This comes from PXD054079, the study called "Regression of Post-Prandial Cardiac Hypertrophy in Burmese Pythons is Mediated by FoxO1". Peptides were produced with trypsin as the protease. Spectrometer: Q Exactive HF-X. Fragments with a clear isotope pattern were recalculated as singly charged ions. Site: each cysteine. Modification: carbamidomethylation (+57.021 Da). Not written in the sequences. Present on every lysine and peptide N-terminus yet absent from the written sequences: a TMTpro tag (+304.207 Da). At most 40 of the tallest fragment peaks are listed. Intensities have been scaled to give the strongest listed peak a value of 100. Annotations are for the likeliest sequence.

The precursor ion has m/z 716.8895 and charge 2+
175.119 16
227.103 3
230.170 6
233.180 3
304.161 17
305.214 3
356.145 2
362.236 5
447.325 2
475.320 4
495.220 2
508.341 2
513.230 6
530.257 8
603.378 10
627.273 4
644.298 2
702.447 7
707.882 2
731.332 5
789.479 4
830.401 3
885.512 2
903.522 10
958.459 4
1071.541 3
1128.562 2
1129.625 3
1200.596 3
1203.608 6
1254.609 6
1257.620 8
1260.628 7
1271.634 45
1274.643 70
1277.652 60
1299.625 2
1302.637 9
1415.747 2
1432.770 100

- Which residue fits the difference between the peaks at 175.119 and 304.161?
  That is a gap of 129.042, so it matches glutamate (E) (residue mass 129.043).

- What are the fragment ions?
  y1 +R 175.119; y2 +E 304.161; y4 +PE 530.257; y5 +N 644.298; y6 +S 731.332; y7 +V 830.401; y8 +Q 958.459; y9 +L 1071.541; b1 +G 362.236; b2 +L 475.320; b3 +Q 603.378; b4 +V 702.447; b5 +S 789.479; b6 +N 903.522; b8 +PE 1129.625; y4-NH3 513.230; y5-NH3 627.273; b6-H2O 885.512; a2 447.325; parent-H2O^2 707.882; parent 1432.770; internal PEE 356.145; whole tag 305.214

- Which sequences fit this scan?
  GLQVSNPEER (confident)

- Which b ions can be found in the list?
  b1, b2, b3, b4, b5, b6 and b8.

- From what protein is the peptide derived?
  Anion exchange protein (SLC4A1, A0A9F2NQB5), residues 657 to 666.

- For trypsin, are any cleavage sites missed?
  None present.